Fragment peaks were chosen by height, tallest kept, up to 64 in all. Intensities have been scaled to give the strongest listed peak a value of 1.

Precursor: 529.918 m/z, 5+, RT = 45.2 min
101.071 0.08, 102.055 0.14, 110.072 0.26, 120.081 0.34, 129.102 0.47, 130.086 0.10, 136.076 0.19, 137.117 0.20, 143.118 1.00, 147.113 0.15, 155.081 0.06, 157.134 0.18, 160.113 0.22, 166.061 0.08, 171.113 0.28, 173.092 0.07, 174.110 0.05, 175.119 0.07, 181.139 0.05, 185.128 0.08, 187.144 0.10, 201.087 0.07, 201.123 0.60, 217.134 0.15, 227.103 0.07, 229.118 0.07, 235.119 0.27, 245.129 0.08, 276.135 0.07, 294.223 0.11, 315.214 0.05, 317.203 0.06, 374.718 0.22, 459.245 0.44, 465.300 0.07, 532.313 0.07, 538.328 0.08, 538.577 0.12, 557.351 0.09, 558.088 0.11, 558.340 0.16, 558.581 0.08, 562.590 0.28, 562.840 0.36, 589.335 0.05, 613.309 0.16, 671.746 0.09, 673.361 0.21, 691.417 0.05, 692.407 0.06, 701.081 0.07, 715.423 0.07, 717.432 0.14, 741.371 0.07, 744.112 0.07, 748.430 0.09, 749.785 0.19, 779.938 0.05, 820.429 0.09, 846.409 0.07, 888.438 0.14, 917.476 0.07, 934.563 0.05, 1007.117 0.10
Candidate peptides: {"AVDIPHMDIEALKKLNKNKKLVK": "60%"}
Annotation:
| m/z | ion |
|---|---|
| 102.055 | imm E |
| 110.072 | imm H |
| 129.102 | y1-H2O |
| 130.086 | y1-NH3 |
| 143.118 | a2 |
| 147.113 | y1 |
| 171.113 | b2 |
| 671.746 | y17^3 |
| 717.432 | y18^3 |
| 749.785 | y19^3 |
| 1007.117 | y17^2 |

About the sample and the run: Sample species: Homo sapiens. Recorded for this sample: material: cell lysate; method: SILAC, Q Exactive; silac pair: MCF-10A vs MCF-7. Proteins were cut into peptides with trypsin. Dissociation method: HCD.